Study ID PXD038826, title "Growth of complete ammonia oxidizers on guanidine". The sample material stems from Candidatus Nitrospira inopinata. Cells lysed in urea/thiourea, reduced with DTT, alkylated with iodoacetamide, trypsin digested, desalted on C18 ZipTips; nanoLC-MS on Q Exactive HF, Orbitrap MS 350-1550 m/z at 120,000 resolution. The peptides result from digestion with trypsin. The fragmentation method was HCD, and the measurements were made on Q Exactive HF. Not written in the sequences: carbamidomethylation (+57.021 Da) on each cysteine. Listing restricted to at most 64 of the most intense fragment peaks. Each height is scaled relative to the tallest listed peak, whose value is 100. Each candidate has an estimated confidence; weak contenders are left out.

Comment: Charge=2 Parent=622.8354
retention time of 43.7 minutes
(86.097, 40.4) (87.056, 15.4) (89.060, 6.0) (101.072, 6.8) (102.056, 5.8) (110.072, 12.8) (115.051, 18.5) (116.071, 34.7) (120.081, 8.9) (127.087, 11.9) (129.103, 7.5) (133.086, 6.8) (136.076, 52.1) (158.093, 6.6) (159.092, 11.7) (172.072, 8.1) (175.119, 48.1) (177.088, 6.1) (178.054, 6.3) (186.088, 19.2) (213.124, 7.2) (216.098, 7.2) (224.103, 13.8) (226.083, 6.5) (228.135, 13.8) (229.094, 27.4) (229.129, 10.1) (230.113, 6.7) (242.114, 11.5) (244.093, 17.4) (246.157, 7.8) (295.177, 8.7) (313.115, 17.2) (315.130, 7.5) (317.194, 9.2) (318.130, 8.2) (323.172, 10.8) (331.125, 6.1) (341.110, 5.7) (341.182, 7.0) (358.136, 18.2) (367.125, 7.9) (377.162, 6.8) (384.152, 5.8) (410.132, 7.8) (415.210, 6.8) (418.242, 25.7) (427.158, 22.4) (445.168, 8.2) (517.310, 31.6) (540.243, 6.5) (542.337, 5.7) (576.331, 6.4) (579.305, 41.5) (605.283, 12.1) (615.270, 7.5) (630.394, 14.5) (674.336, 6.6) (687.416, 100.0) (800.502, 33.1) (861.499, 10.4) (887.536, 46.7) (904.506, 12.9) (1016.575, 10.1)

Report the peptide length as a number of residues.
It contains 12 residues.

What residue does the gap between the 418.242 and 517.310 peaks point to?
That is a gap of 99.068, so it matches valine (V) (residue mass 99.068).

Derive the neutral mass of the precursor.
1243.656 Da [(m/z − 1.00728) × 2].

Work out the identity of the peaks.
y1 +R (175.119), y2 +A (246.157), y3 +A (317.194), y4 +T (418.242), y5 +V (517.310), y6 +L (630.394), y7 +G (687.416), y8 +L (800.502), y9 +S (887.536), y10 +E (1016.575), b1 +(carb)-A (115.051), b2 +N (229.094), b3 +E (358.136), b4 +S (445.168), b6 +LG (615.270), y1-NH3 (158.093), y2-NH3 (229.129), b3-NH3 (341.110), b4-H2O (427.158), b5-H2O (540.243), a1 (87.056), internal NE-CO (216.098), internal NE-H2O (226.083), internal NE (244.093), internal NES-H2O (313.115), internal NES (331.125), immonium L/I (86.097), immonium E (102.056)

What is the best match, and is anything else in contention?
1. (carb)-ANESLGLVTAAR, probability 90%